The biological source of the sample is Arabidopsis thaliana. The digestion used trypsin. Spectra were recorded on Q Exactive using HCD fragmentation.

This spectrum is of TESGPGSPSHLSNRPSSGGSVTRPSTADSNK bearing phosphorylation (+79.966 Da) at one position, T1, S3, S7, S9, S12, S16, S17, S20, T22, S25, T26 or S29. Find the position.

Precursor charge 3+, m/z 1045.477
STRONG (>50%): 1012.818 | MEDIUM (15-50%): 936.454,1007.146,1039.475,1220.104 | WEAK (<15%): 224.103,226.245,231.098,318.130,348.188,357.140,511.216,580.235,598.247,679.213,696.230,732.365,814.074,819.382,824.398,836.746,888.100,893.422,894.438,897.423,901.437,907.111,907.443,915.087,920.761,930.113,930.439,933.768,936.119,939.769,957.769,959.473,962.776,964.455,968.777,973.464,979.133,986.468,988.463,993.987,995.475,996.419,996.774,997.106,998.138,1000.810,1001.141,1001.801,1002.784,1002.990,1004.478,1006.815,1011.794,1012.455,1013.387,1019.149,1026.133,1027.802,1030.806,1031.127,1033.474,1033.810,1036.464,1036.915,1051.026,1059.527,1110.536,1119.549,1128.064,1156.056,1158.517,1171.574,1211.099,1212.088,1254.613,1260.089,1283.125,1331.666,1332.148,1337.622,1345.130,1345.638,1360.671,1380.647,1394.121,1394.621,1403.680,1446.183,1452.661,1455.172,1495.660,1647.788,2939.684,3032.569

The observation of b7 at 696.230, y23 2+ at 1171.574 and y24 2+ at 1220.104 is consistent with S7 and inconsistent with S9. The site that agrees with b3 at 318.130 and y27 2+ at 1380.647 is S7 and not S3. Placement on S7 fits y20 2+ at 1002.990, y22 2+ at 1128.064 and y24 2+ at 1220.104; placement on S12 does not. The modification is placed on S7, which gives TESGPGS(ph)PSHLSNRPSSGGSVTRPSTADSNK.

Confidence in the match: high, 98%
Peak annotations:
231.098  b2
318.130  b3
348.188  y3
357.140  b4-H2O
511.216  b6-H2O
598.247  b7-H3PO4
696.230  b7
732.365  y15 2+
819.382  y8
824.398  y17 2+
939.769  y28 3+
959.473  y19 2+
968.777  y29 3+
993.987  y20-H2O 2+
1002.990  y20 2+
1011.794  y30 3+
1012.818  precursor-H3PO4 3+
1039.475  precursor-H2O 3+
1051.026  y21-NH3 2+
1059.527  y21 2+
1119.549  y22-NH3 2+
1128.064  y22 2+
1158.517  b23 2+
1171.574  y23 2+
1211.099  y24-H2O 2+
1220.104  y24 2+
1254.613  y25-H3PO4 2+
1283.125  y26-H3PO4 2+
1331.666  y27-H3PO4 2+
1345.130  b28-H3PO4 2+
1345.638  b28-H3PO4 2+ iso1
1380.647  y27 2+
1394.121  b28 2+
1394.621  b28 2+ iso1
1403.680  y29-H3PO4 2+
1452.661  y29 2+
1647.788  y17